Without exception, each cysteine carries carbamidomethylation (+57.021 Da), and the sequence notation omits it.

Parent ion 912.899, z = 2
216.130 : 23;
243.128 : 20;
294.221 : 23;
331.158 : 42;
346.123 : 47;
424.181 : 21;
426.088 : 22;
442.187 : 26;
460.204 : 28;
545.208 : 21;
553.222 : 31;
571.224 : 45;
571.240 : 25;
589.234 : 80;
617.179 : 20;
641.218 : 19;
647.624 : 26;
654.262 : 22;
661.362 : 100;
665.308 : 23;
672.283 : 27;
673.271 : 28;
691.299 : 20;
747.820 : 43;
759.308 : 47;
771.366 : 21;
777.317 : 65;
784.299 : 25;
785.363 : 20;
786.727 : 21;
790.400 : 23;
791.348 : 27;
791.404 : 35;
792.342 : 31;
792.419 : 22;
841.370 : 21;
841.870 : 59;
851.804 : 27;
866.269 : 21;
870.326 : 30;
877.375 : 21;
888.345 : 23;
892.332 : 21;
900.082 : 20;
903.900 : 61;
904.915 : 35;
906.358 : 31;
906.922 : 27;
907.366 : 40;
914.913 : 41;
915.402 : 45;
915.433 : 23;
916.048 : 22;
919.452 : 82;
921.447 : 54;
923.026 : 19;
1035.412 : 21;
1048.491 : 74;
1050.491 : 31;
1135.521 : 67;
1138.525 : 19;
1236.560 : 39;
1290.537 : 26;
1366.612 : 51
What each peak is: y5 (661.362), y6 +E (790.400), y7 +E (919.452), y8 +E (1048.491), y9 +S (1135.521), y10 +T (1236.560), y12²⁺ +EE (747.820), y13²⁺ +S (791.348), b4 (331.158), b5 +E (460.204), b6 +E (589.234), b8 +TS (777.317), b9 +E (906.358), b10 +E (1035.412), b5-H2O (442.187), b6-H2O (571.240), b7-H2O (672.283), b8-H2O (759.308), b9-H2O (888.345), a3 (216.130), prec-H2O²⁺ (903.900), internal SEE (346.123)
Peptide call: GSVSEETSEEECQLLK - 99%
Formula: C73H121N19O33S
Monoisotopic mass: 1823.8095 Da
Bond coverage: 9 of 15
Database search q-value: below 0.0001
Neutral mass: 1823.783 Da

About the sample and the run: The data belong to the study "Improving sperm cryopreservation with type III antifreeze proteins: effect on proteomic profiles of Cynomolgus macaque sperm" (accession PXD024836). Conditions of this sample: organism: Macaca fascicularis; material: sperm. The protein sample was treated with trypsin for digestion. Measured on timsTOF Pro.